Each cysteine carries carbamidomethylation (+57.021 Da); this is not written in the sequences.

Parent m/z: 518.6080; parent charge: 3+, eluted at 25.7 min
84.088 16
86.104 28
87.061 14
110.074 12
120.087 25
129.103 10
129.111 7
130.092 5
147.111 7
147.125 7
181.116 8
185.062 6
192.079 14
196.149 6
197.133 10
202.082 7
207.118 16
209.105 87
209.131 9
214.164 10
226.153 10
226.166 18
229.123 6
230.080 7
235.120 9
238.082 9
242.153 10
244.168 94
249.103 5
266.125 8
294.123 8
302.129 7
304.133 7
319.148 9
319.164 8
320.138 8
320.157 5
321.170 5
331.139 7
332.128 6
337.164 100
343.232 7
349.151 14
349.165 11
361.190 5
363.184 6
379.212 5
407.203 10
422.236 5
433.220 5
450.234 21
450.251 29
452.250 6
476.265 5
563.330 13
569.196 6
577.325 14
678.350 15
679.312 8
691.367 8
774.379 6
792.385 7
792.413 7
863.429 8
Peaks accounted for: 147.111 y1 | 244.168 y2 | 343.232 y3 | 577.325 y5 | 691.367 y6 | 209.105 b2 | 337.164 b3 | 450.251 b4 | 563.330 b5 | 678.350 b6 | 792.413 b7 | 863.429 b8 | 129.103 y1-H2O | 226.153 y2-H2O | 319.148 b3-H2O | 320.138 b3-NH3 | 433.220 b4-NH3 | 774.379 b7-H2O | 202.082 int(NS) | 230.080 int(DN) | 242.153 int(QI) | 266.125 int(HQ) | 331.139 int(NSF-H2O) | 349.151 int(NSF) | 379.212 int(HQI) | 110.074 imm H
Call: AHQILDNANSFVPK
Probability correct: 99%
Molecular formula: C69H108N20O21; Theoretical neutral mass: 1552.7998 Da; Intensity explained: 58%; Species: Helicobacter pylori; Precursor neutral mass: 1552.802 Da; Stretches of unproven order: A1-H2, S10-F11

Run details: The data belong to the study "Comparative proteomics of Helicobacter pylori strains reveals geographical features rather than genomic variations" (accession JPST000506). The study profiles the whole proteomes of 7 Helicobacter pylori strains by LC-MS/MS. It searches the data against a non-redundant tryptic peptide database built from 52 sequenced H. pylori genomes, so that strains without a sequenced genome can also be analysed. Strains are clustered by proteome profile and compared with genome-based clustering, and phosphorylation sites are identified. Experimental condition: organism: Helicobacter pylori. Proteolytic enzyme: trypsin.